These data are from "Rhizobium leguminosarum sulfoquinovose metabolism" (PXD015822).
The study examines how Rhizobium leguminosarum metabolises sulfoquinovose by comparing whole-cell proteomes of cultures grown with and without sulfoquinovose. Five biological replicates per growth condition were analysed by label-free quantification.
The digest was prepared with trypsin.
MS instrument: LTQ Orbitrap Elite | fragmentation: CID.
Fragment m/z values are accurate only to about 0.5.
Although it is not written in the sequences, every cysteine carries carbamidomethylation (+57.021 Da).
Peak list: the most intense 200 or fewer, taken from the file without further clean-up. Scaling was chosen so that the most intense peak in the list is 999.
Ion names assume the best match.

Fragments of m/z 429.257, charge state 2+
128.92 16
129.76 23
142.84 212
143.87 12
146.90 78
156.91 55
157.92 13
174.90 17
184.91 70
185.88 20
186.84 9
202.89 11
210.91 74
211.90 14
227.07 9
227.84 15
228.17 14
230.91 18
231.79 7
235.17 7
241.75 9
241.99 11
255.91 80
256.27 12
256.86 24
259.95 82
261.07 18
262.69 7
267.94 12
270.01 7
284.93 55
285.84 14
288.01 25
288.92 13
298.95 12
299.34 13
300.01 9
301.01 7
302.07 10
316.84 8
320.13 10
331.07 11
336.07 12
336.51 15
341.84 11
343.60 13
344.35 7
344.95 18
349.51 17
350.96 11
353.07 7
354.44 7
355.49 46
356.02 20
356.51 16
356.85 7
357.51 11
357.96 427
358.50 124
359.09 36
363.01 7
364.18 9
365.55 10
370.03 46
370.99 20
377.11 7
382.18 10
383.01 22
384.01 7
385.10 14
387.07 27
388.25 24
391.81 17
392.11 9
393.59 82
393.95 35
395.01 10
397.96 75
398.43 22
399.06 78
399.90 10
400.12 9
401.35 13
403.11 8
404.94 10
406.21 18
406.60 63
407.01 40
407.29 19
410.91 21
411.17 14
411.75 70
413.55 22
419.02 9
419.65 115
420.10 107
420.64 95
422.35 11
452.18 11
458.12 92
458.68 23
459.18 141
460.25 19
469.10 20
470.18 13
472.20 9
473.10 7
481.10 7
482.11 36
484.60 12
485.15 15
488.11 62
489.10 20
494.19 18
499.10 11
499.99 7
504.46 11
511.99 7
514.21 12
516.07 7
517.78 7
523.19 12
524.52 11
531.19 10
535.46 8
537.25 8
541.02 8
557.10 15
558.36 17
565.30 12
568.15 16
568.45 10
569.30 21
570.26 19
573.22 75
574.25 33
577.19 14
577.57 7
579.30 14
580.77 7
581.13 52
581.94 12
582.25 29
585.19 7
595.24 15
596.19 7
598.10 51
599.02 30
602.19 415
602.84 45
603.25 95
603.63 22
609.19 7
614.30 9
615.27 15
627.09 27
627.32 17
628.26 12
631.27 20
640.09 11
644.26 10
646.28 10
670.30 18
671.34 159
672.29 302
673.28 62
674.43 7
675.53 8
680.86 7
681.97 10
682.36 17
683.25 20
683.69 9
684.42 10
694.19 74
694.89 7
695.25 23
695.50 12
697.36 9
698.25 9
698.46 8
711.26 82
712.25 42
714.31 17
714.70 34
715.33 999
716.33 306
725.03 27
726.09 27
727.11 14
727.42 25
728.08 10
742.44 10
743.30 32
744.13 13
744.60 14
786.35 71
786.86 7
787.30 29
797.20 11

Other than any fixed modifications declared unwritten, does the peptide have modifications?
No, nothing to report.

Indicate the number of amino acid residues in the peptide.
Number of residues: 8.

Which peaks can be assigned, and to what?
| m/z | ion |
|---|---|
| 146.90 | y1 |
| 259.95 | y2 |
| 488.11 | y4 |
| 602.19 | y5 |
| 715.33 | y6 |
| 357.96 | y6++ |
| 786.35 | y7 |
| 393.59 | y7++ |
| 142.84 | b2 |
| 255.91 | b3 |
| 370.03 | b4 |
| 598.10 | b6 |
| 711.26 | b7 |
| 482.11 | b5-NH3 |
| 581.13 | b6-NH3 |
| 694.19 | b7-NH3 |
| 420.10 | prec-H2O++ |
| 489.10 | y4 isotope |
| 581.94 | b6-NH3 isotope |
| 712.25 | b7 isotope |
| 716.33 | y6 isotope |

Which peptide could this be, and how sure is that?
1. AALNEVLK	high

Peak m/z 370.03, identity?
Ion b4 is the peak at m/z 370.03: the first 4 residues (AALN), charge 1+.

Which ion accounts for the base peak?
m/z 715.33 is labelled y6, which refers to the last 6 residues (LNEVLK), charge 1+.